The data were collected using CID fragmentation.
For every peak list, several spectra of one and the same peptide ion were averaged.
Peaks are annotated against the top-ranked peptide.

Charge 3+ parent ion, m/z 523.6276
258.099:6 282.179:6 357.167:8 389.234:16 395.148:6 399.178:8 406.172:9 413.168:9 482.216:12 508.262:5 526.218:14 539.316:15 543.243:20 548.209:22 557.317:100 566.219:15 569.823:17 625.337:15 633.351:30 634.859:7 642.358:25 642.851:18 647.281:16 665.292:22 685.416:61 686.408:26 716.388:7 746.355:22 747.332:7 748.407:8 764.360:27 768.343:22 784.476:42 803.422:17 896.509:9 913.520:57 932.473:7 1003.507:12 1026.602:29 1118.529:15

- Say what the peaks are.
  258.099 int(EQ); 282.179 int(PAL); 357.167 int(VEQ); 389.234 y_3; 526.218 b_4-NH3; 539.316 y_5-H2O; 543.243 b_4; 557.317 y_5; 633.351 y_11-H2O(2+); 642.358 y_11(2+); 642.851 y_11(2+) isotope; 685.416 y_6; 686.408 y_6 isotope; 768.343 b_6-NH3; 784.476 y_7; 896.509 y_8-NH3; 913.520 y_8; 1026.602 y_9

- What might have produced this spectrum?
  WVEQIEVKPALEK, probability 99%

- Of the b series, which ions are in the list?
  b4.